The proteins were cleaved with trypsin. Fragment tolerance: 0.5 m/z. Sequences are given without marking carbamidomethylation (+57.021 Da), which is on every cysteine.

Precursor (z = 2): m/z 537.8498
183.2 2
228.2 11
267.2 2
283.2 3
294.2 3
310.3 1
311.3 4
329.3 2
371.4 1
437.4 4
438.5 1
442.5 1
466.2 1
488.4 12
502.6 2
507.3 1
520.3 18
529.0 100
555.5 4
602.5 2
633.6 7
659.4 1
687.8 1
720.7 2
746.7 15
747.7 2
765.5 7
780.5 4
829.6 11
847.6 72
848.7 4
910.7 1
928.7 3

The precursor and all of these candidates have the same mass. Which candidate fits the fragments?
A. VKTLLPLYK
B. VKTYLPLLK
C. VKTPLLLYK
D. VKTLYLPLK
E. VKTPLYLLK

Option A, VKTLLPLYK.

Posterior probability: 99%
Explained peaks:
- 228.2: b(2)
- 311.3: b(3)-H2O
- 488.4: y(8)++
- 520.3: y(4)
- 529.0: precursor-H2O++
- 555.5: b(5)
- 633.6: y(5)
- 746.7: y(6)
- 765.5: b(7)
- 829.6: y(7)-H2O
- 847.6: y(7)
- 848.7: y(7) 13C
- 928.7: b(8)